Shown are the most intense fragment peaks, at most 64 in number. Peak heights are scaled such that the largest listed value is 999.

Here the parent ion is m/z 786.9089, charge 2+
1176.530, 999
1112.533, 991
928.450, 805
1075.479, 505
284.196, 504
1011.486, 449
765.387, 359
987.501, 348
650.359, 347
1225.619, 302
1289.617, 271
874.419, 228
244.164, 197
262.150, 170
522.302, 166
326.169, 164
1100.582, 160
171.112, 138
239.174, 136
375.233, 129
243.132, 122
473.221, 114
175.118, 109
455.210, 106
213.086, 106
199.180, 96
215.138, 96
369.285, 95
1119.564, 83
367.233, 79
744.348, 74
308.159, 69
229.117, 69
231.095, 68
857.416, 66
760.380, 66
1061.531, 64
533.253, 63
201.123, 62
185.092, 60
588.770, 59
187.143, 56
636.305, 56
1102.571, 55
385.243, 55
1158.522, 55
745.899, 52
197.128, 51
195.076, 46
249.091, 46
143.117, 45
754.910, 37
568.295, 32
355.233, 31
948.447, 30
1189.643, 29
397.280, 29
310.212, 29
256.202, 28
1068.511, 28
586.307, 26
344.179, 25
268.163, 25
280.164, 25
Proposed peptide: LGLLTM[Oxidation]YDQFLSR 99%
Modified residues: oxidation on M6
Formula: C71H113N17O21S
Calculated mass: 1571.8018 Da
Cleavages seen: 11 of 12
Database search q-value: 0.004
Neutral mass: 1571.803 Da
Fragment annotation:
m/z 175.12: y1
m/z 262.15: y2
m/z 375.23: y3
m/z 522.30: y4
m/z 650.36: y5
m/z 765.39: y6
m/z 928.45: y7
m/z 1075.48: y8
m/z 1176.53: y9
m/z 588.77: y9(2+)
m/z 1289.62: y10
m/z 171.11: b2
m/z 284.20: b3
m/z 397.28: b4
m/z 1011.49: y8-CH4SO
m/z 1112.53: y9-CH4SO
m/z 1158.52: y9-H2O
m/z 1225.62: y10-CH4SO
m/z 636.31: y10-H2O(2+)
m/z 143.12: a2
m/z 256.20: a3
m/z 369.29: a4
m/z 754.91: precursor-CH4SO(2+)
m/z 187.14: int LT-CO
m/z 197.13: int LT-H2O
m/z 201.12: int LS
m/z 215.14: int LT
m/z 249.09: int TM[Oxidation]
m/z 385.24: int GLLT

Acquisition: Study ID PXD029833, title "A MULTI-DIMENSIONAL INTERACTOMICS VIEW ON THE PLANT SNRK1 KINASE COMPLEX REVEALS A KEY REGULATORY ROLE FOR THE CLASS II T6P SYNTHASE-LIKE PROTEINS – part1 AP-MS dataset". The analysed material came from Arabidopsis thaliana. Protease for the digest: trypsin.